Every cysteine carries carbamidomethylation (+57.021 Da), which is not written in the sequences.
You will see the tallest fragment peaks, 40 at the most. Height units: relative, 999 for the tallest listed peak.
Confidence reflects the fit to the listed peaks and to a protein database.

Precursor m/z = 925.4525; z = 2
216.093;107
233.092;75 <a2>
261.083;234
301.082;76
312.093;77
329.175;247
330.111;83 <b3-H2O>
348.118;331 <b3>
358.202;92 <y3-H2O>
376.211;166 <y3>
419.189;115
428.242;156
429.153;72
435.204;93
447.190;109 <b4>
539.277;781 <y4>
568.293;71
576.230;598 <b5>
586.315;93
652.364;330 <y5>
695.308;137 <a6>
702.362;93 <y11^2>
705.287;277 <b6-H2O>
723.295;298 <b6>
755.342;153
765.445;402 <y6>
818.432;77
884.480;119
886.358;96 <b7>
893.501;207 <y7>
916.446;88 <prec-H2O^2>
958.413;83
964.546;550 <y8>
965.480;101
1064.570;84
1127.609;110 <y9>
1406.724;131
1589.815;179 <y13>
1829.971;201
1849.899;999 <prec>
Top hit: MESVEFYAQLLYQTK
How sure: very strong, 99%
Competing matches: none found
Modifications: none
Elemental formula: C85H128N18O26S
Error: -3.4 ppm
Share of listed intensity explained: 72%
Cleavages seen: 11 of 14
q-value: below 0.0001
Order not shown by the fragments: M1-E2, Q13-K15

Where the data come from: Proteolysis: trypsin.